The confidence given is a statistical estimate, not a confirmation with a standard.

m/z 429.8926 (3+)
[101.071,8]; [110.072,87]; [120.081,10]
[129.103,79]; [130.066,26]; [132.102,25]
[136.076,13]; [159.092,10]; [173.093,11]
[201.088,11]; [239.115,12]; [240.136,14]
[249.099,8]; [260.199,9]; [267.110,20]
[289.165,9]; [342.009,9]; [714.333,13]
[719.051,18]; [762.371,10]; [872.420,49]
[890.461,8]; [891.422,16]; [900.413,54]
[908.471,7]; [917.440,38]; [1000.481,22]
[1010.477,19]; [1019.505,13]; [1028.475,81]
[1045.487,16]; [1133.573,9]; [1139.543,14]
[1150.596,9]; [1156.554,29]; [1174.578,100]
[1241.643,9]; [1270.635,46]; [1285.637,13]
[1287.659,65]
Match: HEQRYWQKI (prob. 0.99)
Molecular formula: C59H86N18O15 | Calculated monoisotopic mass: 1286.6520 Da | Error: +3.1 ppm | Cleavages seen: 6 of 8 | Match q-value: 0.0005 | Order not fixed by the main ion series: Q3-Y5
Fragment assignments: 132.102 is y1, 260.199 is y2, 1150.596 is y8, 267.110 is b2, 714.333 is b5, 900.413 is b6, 1028.475 is b7, 1156.554 is b8, 1133.573 is y8-17, 249.099 is b2-18, 1139.543 is b8-17, 239.115 is a2, 872.420 is a6, 1000.481 is a7, 1287.659 is prec, 101.071 is imm Q, 110.072 is imm H, 136.076 is imm Y, 159.092 is imm W

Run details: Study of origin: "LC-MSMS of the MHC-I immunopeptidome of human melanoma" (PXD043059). Organism of origin: Homo sapiens. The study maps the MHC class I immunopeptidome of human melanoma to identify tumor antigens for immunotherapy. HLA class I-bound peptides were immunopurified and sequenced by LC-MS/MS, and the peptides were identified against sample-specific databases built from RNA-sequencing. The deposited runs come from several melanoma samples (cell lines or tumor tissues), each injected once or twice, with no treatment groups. Sample conditions: extract: MHC class I immunoprecipitated peptides. The peptides were not produced by a protease digestion step. MS used: orbitrap.